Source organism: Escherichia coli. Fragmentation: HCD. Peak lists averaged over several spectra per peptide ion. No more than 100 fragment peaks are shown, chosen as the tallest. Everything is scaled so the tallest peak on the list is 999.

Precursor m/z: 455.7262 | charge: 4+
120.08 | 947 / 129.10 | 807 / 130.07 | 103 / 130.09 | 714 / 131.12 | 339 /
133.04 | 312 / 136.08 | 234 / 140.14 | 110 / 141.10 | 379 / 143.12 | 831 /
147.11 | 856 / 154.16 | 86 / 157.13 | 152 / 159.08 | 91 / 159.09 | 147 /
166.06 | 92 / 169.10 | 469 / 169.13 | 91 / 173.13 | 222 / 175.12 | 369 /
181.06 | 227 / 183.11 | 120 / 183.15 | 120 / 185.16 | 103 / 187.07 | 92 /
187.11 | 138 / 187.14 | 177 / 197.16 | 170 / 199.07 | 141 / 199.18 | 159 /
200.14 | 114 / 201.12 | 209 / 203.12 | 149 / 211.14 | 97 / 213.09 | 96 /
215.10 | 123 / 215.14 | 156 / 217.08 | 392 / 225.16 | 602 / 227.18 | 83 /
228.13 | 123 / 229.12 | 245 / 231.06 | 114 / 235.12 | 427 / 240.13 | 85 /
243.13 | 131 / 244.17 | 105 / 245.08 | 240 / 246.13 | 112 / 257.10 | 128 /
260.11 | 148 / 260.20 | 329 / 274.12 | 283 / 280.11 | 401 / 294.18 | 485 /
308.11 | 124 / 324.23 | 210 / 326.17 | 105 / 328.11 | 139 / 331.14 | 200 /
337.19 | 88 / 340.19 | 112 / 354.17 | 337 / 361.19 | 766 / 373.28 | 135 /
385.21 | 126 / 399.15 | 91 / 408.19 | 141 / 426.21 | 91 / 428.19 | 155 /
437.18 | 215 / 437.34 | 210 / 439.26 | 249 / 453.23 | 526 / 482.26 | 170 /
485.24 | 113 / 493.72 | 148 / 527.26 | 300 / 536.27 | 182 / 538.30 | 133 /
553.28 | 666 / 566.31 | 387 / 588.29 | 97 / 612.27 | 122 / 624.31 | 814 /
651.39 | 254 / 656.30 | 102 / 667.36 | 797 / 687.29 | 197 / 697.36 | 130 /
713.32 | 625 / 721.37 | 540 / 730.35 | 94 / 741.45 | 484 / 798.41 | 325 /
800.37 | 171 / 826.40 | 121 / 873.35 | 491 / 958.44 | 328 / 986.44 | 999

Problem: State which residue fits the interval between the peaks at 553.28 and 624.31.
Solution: The gap comes to 71.03. The residue that fits is alanine (A), residue mass 71.04.

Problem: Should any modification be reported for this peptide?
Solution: Yes, as follows: carbamidomethylation on C2 and carbamidomethylation on C14.

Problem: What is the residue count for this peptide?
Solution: The peptide has 16 residues.

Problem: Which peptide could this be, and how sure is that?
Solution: IC(cam)TGRPDEGIPAVC(cam)FK (99%)

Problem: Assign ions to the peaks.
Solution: imm. F 120.08, y1-H2O 129.10, y1-NH3 130.09, imm. C(cam) 133.04, y1 147.11, a2 246.13, b2 274.12, y2 294.18, internal AVC(cam) 331.14, y6²⁺ 361.19, internal PDEG 399.15, internal GRPD 426.21, internal PAVC(cam) 428.19, y3-NH3 437.18, b9²⁺ 493.72, y4 553.28, b5 588.29, y5 624.31, y6 721.37, b7 800.37, a9 958.44, b9 986.44

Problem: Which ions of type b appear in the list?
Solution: b2, b5, b7 and b9.

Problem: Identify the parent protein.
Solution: Glutamate decarboxylase alpha (gadA, P69908), residues 366 to 381; the same sequence is also encoded elsewhere (other genes: 1).

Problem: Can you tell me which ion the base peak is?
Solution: The peak at m/z 986.44 comes from b9, that is, the first 9 residues (ICTGRPDEG), charge 1+.

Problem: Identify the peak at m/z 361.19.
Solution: The ion at m/z 361.19 is y6²⁺, corresponding to the last 6 residues (PAVCFK), charge 2+.